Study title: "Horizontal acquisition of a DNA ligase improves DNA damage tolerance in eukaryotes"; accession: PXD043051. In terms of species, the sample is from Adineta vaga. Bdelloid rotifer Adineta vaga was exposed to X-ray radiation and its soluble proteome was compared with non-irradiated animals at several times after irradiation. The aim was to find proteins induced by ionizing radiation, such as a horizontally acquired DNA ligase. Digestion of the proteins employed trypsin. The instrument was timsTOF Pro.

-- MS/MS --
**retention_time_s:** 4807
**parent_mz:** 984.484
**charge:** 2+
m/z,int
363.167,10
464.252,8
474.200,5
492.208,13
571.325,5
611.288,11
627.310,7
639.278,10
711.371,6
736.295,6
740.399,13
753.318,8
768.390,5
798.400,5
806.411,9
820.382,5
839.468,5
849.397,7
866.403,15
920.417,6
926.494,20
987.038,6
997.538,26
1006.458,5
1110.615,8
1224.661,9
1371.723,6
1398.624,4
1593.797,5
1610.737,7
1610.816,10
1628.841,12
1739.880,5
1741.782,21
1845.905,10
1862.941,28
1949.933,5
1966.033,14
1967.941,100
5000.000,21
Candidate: ILMGGVDSWFDDLDEKK 60%
Precursor neutral mass: 1966.953 Da
Peak identities:
- 571.325: b6
- 1610.737: y14
- 1741.782: y15
- 1967.941: prec